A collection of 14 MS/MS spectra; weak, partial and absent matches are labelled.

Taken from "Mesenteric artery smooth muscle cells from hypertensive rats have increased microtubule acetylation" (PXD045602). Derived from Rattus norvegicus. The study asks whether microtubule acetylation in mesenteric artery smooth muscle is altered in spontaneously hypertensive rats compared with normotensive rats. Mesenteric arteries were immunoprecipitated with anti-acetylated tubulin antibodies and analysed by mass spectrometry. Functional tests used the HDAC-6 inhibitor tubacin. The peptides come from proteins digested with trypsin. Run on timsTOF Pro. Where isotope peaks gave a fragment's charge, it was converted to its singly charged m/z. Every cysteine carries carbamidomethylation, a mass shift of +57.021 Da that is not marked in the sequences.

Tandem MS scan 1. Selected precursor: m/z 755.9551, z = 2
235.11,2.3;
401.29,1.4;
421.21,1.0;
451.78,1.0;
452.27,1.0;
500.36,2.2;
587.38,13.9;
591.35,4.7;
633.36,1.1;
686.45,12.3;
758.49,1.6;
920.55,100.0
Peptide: not identified

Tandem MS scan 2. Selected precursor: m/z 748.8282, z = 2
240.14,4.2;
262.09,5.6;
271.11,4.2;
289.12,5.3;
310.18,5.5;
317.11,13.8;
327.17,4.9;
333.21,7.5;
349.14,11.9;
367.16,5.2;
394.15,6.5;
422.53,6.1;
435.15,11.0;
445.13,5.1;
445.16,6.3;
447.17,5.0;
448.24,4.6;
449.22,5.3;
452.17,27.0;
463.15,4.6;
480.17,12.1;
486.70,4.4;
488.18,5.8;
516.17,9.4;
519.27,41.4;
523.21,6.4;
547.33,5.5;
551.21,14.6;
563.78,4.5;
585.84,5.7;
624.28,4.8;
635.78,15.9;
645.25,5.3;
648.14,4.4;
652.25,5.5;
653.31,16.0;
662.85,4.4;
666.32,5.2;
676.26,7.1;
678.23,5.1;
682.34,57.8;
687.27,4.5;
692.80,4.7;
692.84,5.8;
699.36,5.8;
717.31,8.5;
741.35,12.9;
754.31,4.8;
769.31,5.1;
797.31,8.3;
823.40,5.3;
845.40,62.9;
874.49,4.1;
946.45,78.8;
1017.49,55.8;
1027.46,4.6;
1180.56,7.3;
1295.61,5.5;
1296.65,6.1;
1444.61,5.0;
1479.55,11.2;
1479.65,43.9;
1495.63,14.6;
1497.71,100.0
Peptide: SDNYATYYADSVK 99%
Identified fragments:
mz,ion
289.12,a3
317.11,b3
333.21,y3
448.24,y4
452.17,a4
463.15,b4-NH3
480.17,b4
519.27,y5
551.21,b5
652.25,b6
682.34,y6
797.31,b7-H2O
845.40,y7
946.45,y8
1017.49,y9
1180.56,y10

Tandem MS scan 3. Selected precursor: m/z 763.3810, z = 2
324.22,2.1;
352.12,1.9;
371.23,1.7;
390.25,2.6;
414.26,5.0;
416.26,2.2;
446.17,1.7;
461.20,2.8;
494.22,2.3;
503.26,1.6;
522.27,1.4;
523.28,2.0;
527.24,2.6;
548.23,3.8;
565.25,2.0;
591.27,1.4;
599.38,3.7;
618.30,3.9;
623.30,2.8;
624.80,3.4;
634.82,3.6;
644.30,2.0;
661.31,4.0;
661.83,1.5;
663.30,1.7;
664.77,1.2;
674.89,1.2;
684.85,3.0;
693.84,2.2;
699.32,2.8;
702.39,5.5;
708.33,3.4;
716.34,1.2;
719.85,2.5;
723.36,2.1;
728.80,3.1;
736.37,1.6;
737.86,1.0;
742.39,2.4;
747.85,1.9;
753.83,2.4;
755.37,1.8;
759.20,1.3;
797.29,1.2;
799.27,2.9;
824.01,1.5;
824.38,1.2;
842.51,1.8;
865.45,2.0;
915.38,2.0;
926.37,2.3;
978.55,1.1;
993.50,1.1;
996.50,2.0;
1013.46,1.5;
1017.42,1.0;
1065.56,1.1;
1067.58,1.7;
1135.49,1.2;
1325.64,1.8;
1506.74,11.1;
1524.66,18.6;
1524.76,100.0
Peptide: ASSSQSLYCKPLGK 90%
Identified fragments:
mz,ion
414.26,y4
461.20,b5
548.23,b6
661.31,b7
661.83,b12 2+
702.39,y6
824.38,b8
865.45,y7
978.55,y8
1065.56,y9

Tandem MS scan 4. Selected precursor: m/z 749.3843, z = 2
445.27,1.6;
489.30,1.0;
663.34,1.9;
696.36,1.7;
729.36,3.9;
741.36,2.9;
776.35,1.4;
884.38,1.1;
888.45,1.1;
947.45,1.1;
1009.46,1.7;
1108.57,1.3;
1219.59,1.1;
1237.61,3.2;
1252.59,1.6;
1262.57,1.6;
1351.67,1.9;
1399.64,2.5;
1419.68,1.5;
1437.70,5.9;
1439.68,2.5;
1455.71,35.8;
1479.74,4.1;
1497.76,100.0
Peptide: FLEQQSKM[+15.9949]LETK 90%
Identified fragments:
mz,ion
1108.57,y9
1219.59,y10-H2O
1237.61,y10
1351.67,b11
1497.76,p

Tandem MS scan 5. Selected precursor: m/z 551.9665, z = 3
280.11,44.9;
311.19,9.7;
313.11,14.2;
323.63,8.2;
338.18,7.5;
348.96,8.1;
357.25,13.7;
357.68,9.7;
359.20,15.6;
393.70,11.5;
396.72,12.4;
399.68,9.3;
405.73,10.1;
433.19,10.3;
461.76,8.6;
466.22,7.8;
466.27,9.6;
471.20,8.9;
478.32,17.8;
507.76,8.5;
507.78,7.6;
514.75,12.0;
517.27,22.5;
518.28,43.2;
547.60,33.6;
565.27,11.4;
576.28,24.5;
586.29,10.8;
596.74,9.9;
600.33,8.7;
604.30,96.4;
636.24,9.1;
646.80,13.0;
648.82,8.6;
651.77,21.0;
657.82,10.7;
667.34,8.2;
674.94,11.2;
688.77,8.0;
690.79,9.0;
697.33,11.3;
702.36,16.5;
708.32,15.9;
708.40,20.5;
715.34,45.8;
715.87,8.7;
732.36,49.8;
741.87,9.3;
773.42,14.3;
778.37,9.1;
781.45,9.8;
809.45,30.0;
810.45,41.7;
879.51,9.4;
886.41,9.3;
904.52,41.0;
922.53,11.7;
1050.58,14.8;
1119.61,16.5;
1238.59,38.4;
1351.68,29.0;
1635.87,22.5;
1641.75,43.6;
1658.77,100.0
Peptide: LLIHSGSTLQSGTPSR 99%
Identified fragments:
mz,ion
311.19,b6 2+
338.18,int. IHS
357.68,y7-H2O 2+
359.20,y3
461.76,b9 2+
517.27,y5
586.29,y6-H2O
604.30,y6
648.82,y13-H2O 2+
657.82,y13 2+
708.40,b7
715.34,y7-NH3
732.36,y7
781.45,a8
809.45,b8
904.52,b9-H2O
922.53,b9
1050.58,b10
1119.61,b11-H2O

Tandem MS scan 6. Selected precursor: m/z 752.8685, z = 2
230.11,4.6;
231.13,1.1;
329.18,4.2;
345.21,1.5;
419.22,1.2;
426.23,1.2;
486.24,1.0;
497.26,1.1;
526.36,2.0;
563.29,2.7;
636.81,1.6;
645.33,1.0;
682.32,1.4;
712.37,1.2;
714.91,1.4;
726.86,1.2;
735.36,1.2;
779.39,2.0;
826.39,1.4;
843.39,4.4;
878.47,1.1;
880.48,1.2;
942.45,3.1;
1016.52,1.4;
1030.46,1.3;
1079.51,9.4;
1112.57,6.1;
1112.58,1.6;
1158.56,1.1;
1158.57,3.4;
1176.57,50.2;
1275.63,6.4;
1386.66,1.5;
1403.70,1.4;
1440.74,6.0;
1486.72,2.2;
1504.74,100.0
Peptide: TQVPHVYTM[+15.9949]SPTK 90%
Identified fragments:
mz,ion
230.11,b2
231.13,y2-NH3
329.18,b3
345.21,y3
426.23,b4
563.29,b5
645.33,b6-NH3
779.39,y7-CH4SO
843.39,y7
942.45,y8
1079.51,y9
1112.57,y10-CH4SO
1158.56,y10-H2O
1176.57,y10
1275.63,y11
1386.66,y12-NH3
1403.70,y12
1504.74,p

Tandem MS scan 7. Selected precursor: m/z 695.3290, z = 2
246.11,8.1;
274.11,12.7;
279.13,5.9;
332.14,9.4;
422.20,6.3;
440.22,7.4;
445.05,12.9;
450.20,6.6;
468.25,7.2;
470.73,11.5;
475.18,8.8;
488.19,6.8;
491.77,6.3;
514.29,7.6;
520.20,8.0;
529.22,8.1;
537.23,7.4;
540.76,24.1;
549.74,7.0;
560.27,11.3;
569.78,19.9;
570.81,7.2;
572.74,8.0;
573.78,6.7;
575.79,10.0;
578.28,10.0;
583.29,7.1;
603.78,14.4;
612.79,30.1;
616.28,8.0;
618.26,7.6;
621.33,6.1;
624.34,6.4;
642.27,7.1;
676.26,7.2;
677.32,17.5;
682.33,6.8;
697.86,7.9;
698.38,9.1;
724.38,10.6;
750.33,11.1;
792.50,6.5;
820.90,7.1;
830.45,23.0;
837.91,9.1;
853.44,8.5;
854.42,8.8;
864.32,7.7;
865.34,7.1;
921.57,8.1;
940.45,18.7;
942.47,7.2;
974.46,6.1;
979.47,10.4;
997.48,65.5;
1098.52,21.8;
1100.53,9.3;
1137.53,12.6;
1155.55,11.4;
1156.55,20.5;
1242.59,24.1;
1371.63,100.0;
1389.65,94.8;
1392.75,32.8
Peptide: FSGTGSETDFTLK 99%
Identified fragments:
mz,ion
246.11,int. SGT
274.11,b3-H2O
422.20,a5
450.20,b5
470.73,y8 2+
537.23,b6
540.76,y10-H2O 2+
569.78,y11-NH3 2+
578.28,y11 2+
612.79,y12-H2O 2+
724.38,y6
853.44,y7
940.45,y8
979.47,y9-H2O
997.48,y9
1098.52,y10
1137.53,y11-H2O
1155.55,y11
1242.59,y12
1389.65,p

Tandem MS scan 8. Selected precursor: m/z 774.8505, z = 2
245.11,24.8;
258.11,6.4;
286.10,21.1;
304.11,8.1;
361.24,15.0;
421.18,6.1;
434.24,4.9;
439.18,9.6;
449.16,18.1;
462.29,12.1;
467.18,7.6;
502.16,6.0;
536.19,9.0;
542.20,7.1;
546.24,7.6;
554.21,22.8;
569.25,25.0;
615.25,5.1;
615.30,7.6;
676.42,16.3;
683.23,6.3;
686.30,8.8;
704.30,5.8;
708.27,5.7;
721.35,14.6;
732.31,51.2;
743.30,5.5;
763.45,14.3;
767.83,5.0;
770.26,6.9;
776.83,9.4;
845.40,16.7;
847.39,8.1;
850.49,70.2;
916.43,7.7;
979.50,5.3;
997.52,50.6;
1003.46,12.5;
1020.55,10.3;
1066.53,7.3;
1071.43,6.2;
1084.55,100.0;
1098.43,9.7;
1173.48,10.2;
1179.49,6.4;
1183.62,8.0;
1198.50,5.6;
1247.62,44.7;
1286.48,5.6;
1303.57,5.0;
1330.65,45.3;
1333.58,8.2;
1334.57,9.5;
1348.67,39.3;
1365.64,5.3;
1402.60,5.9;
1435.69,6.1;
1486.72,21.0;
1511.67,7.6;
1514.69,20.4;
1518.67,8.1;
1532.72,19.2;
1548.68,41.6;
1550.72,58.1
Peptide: LTSDDSVVYYCAR 90%
Identified fragments:
mz,ion
569.25,y4
615.25,y10-H2O 2+
732.31,y5
1303.57,b11
1334.57,y11

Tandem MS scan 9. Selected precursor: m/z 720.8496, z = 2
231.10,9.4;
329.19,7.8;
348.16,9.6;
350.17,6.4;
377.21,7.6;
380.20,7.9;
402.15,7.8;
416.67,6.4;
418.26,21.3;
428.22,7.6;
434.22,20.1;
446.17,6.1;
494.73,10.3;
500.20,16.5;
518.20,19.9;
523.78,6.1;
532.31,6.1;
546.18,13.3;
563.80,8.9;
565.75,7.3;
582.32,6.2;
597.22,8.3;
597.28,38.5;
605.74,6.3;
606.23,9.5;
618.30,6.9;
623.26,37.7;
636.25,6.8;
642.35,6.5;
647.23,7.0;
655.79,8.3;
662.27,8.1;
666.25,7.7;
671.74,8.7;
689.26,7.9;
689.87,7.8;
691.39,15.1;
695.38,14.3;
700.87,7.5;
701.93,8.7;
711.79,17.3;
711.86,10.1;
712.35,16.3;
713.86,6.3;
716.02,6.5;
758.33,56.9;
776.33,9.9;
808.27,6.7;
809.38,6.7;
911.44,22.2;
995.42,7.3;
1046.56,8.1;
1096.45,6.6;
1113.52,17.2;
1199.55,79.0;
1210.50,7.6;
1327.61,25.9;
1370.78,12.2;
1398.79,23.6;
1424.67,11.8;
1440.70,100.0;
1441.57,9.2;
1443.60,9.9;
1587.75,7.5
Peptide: IQSGGSTDYNSALK 99%
Identified fragments:
mz,ion
329.19,b3
418.26,y4
532.31,y5
655.79,y13-NH3 2+
695.38,y6
712.35,p-NH3 2+
911.44,y8
1199.55,y12
1327.61,y13
1440.70,p

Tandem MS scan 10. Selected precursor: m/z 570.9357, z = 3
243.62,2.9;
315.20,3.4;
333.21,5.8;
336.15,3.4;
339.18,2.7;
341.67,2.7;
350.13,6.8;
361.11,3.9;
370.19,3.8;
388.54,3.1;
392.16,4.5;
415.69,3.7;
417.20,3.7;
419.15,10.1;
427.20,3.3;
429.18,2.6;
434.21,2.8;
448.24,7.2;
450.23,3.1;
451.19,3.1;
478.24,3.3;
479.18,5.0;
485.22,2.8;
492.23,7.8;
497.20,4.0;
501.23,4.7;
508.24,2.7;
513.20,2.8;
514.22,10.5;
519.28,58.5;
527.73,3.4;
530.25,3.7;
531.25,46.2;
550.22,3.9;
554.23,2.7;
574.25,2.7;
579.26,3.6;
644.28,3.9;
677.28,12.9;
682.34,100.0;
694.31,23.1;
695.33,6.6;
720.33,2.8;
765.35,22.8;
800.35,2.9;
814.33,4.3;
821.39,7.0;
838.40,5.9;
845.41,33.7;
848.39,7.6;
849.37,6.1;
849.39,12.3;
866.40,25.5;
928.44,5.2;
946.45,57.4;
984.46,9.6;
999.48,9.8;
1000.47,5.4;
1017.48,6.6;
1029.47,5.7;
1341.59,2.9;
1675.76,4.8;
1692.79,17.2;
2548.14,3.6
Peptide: SKSNNYATYYADSVK 99%
Identified fragments:
mz,ion
315.20,y3-H2O
333.21,y3
341.67,y6 2+
350.13,int. YAD
392.16,int. NNY
417.20,b4
448.24,y4
479.18,int. SNNY
514.22,b5-NH3
519.28,y5
531.25,b5
677.28,b6-NH3
682.34,y6
694.31,b6
765.35,b7
838.40,a8
845.41,y7
848.39,b8-H2O
849.37,b8-NH3
866.40,b8
928.44,y8-H2O
946.45,y8
999.48,y9-H2O
1000.47,y9-NH3
1017.48,y9
1029.47,b9

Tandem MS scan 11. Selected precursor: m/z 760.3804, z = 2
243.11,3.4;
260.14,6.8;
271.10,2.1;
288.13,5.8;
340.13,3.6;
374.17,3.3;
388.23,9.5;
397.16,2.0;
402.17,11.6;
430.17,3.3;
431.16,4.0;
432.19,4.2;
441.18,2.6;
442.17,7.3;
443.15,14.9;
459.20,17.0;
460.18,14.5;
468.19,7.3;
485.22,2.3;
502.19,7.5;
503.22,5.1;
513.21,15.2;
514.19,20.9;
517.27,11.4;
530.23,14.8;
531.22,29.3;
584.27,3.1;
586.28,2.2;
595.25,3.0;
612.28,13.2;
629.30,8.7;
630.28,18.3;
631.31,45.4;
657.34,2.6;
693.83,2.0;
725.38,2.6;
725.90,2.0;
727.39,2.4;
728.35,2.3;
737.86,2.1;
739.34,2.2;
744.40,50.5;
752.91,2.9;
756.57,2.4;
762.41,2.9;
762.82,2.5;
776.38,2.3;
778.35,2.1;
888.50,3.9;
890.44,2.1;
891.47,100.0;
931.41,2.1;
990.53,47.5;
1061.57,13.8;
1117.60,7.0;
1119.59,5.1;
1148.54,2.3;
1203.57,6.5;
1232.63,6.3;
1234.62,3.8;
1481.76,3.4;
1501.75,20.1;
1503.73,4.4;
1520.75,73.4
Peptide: no confident match

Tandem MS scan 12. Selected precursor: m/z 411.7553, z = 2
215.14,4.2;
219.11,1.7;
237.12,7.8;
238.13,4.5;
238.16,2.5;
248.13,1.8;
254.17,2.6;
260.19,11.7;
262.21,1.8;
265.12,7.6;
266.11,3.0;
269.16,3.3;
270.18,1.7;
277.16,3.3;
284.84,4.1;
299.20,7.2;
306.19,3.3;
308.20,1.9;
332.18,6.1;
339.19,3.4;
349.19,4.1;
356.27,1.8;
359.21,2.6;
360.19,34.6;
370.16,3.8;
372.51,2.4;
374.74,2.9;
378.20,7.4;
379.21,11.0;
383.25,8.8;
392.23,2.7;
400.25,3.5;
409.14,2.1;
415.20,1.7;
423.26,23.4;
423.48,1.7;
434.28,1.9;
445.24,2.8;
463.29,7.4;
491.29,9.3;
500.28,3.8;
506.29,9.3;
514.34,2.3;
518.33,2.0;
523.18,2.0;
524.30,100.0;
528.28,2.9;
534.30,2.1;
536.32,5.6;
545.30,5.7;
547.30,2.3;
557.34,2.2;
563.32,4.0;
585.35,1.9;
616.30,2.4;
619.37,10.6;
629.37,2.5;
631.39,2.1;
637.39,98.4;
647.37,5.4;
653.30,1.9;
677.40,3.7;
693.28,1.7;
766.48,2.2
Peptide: GKITYLK 85% or anything else 15%
Identified fragments:
mz,ion
215.14,int. IT
260.19,y2
299.20,b3
360.19,int. ITY-H2O
374.74,y6-NH3 2+
378.20,int. ITY
383.25,y6 2+
400.25,b4
423.26,y3
491.29,int. ITYL
506.29,y4-H2O
524.30,y4
545.30,b5-H2O
563.32,b5
619.37,y5-H2O
637.39,y5

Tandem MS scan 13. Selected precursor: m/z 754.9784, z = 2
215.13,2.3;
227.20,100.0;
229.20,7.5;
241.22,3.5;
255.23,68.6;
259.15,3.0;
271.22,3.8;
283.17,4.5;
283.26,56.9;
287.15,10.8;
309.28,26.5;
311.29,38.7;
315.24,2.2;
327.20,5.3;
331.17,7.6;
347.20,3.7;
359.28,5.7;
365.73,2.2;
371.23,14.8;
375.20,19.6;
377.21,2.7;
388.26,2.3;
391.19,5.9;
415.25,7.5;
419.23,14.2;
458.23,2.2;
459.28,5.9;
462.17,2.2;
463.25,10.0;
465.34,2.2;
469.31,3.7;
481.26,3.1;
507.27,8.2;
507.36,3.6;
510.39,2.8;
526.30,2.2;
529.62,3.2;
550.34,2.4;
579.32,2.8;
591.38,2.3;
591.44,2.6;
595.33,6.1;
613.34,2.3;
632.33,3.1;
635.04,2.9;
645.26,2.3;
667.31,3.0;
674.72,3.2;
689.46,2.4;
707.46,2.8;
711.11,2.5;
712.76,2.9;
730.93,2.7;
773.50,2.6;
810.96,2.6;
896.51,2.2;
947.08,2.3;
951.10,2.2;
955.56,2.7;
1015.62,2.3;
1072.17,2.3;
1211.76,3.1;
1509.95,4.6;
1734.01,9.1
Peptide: no peptide assigned

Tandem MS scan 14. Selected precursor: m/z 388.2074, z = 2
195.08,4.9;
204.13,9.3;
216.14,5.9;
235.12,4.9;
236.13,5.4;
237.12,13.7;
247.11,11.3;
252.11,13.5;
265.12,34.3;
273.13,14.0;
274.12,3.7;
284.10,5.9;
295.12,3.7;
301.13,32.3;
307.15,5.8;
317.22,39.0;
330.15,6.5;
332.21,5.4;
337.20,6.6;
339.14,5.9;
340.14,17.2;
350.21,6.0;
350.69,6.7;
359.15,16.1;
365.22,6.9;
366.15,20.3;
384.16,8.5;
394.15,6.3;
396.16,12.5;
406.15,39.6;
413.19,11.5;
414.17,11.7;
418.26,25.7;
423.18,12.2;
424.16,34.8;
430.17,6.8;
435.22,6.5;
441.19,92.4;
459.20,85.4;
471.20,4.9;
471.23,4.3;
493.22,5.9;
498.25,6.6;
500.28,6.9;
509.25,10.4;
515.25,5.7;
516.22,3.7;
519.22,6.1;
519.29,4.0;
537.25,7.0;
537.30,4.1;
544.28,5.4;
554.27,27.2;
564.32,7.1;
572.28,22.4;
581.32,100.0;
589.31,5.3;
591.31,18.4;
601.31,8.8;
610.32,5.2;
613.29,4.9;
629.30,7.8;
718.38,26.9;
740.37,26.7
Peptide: GHYTIGK 90%
Identified fragments:
mz,ion
195.08,b2
204.13,y2
237.12,int. YT-CO
265.12,int. YT
273.13,int. HY-CO
301.13,int. HY
317.22,y3
340.14,b3-H2O
350.69,y6-H2O 2+
418.26,y4
435.22,int. YTIG
441.19,b4-H2O
459.20,b4
544.28,a5
554.27,b5-H2O
572.28,b5
581.32,y5
601.31,a6
629.30,b6
718.38,y6